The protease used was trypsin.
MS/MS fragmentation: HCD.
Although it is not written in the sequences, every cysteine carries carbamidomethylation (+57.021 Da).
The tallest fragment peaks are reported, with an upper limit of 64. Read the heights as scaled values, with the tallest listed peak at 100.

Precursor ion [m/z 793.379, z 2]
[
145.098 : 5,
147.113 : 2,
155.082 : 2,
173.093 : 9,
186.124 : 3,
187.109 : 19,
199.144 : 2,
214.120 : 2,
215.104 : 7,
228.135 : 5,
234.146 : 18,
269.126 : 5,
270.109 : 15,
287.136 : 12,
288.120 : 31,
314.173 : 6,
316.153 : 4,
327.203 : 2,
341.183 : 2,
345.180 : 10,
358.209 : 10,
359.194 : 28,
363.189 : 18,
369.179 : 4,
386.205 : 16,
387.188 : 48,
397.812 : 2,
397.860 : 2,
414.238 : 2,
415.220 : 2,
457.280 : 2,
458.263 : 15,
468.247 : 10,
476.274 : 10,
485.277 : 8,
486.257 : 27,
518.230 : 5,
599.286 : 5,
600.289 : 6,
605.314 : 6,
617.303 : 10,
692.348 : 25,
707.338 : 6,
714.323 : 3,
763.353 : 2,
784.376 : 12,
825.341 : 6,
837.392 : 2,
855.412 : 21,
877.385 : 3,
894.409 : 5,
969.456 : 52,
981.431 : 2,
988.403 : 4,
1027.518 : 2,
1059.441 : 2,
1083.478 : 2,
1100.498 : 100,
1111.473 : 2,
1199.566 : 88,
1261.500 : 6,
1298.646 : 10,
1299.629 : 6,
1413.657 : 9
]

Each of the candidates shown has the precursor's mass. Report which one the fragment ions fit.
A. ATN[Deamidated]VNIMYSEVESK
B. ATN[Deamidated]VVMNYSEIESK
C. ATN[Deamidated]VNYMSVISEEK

B, that is, ATN[Deamidated]VVMNYSEIESK. The counts of b and y ions that match are 11 for A, 21 for B and 11 for C.

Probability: 99%
Explained peaks:
1100.498	y9
1199.566	y10
969.456	y8
387.188	b4
288.120	b3
359.194	a4
486.257	b5
692.348	y6
855.412	y7
187.109	int. N[Deamidated]V-CO
363.189	y3
234.146	y2
458.263	y4-H2O
270.109	b3-H2O
784.376	precursor-H2O 2+
468.247	b5-H2O
476.274	y4
617.303	b6
345.180	y3-H2O
1298.646	y11
1413.657	y12
173.093	b2
215.104	int. N[Deamidated]V
605.314	y5
600.289	y10 2+
314.173	int. N[Deamidated]VV
707.338	y12 2+
599.286	b6-H2O
145.098	a2
894.409	b8
369.179	b4-H2O
316.153	int. TN[Deamidated]V
877.385	b8-NH3
714.323	b7-NH3
415.220	int. TN[Deamidated]VV
147.113	y1
155.082	b2-H2O
981.431	b9
1083.478	y9-NH3
199.144	int. VV